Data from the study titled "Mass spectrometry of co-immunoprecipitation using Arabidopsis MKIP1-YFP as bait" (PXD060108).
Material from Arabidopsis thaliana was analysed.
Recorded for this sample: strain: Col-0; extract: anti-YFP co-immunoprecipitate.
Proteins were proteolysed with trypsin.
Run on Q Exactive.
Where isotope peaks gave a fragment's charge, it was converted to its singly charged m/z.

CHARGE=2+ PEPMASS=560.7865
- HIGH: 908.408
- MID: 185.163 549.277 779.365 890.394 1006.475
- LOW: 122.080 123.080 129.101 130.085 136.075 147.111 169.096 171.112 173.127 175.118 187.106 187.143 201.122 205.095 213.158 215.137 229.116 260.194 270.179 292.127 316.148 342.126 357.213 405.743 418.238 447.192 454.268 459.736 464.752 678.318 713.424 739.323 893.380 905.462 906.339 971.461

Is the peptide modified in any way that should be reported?
Nope.

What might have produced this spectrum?
- IVETEMGVSR, very high

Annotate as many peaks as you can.
ion	m/z
y1 +R	175.118
y4 +GVS	418.238
y5 +M	549.277
y6 +E	678.318
y7 +T	779.365
y8 +E	908.408
b2 +IV	213.158
y8-H2O	890.394
a2	185.163
internal VS-H2O	169.096
internal VS	187.106
internal VE-CO	201.122
internal VE	229.116

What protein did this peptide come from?
ABC transporter F family member 2 (ABCF2, Q9FIB4), residues 312 to 321; it is shared, with other genes numbering 6.